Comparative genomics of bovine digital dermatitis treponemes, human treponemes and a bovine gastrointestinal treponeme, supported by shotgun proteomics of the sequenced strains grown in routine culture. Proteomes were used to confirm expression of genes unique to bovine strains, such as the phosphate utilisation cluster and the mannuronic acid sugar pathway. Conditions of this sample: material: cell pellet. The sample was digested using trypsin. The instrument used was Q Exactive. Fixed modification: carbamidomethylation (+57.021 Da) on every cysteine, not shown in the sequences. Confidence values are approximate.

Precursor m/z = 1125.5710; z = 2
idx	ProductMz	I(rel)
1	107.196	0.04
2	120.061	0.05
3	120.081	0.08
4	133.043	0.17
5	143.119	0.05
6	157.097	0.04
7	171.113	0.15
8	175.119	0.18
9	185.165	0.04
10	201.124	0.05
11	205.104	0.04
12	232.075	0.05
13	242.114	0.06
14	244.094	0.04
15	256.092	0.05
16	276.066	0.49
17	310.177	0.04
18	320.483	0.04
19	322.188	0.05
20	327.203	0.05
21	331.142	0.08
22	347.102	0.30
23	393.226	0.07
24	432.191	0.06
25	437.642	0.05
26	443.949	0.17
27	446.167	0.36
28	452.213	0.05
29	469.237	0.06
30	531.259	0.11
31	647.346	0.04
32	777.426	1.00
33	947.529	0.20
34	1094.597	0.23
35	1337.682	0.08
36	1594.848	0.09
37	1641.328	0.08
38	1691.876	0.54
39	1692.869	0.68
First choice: VACDIPSGLNEFGIPSTVAFR (secure, 99%)
Precursor mass error: +5.5 ppm
Matched intensity: 84%
Cleavages seen: 12 of 20
From protein: Bifunctional NAD(P)H-hydrate repair enzyme (nnrD, A0AA87NMM3)
Measured neutral mass: 2249.127 Da
Order not fixed by the main ion series: V1-A2, S7-L9, N10-E11, G13-I14, P15-V18
Assigned peaks: 120.081 imm(F) | 133.043 imm(C(cam)) | 143.119 a2 | 171.113 b2 | 175.119 y1 | 201.124 TV internal | 232.075 AC internal | 242.114 PSG internal | 244.094 NE internal | 276.066 CD internal | 322.188 y2 | 331.142 b3 | 347.102 ACD internal | 393.226 y3 | 446.167 b4 | 469.237 PSGLN internal | 777.426 y7 | 947.529 y9 | 1094.597 y10 | 1337.682 y12 | 1594.848 y15 | 1691.876 y16 | 1692.869 y16 isotope